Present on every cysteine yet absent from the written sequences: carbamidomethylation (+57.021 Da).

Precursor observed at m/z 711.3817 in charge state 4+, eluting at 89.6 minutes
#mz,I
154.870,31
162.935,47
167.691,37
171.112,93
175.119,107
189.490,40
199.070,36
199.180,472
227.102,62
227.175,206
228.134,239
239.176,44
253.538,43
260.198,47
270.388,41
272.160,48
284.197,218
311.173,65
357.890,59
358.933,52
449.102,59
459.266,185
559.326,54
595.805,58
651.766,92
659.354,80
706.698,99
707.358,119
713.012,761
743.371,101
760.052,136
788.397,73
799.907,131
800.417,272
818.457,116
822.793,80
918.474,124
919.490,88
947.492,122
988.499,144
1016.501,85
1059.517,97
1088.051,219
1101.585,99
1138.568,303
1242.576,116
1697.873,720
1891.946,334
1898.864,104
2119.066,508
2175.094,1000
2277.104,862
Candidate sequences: {"ILGLGITGPEGHVLSRPEEVEAEAVNR": 0.99}
Mods: none | Calculated monoisotopic mass: 2841.4985 Da | Bonds covered: 15 of 26 | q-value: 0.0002 | Observed mass: 2841.498 Da | Order not shown by the fragments: L4-I6, P9-E10, G11-H12, S15-R16, P17-E18, E19-V20, A22-E23, A24-N26
Matched peaks: y(20) at 2175.09 | y(15) at 1697.87 | a(2) at 199.18 | y(17) at 1891.95 | y(21)^2 at 1138.57 | internal GLG at 228.13 | y(20)^2 at 1088.05 | b(3) at 284.20 | b(2) at 227.18 | y(4) at 459.27 | y(14)^2 at 799.91 | y(11) at 1242.58 | y(1) at 175.12 | y(13)^2 at 743.37 | y(19)^3 at 706.70 | y(19)^2 at 1059.52 | internal LG at 171.11 | y(9) at 1016.50 | y(6) at 659.35 | y(7) at 788.40 | internal PE at 227.10 | internal GIT at 272.16

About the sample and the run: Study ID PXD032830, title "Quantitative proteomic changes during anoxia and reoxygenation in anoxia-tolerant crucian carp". Experimental condition: organism: Carassius carassius. Proteolysis was carried out with trypsin. Acquired on Q Exactive.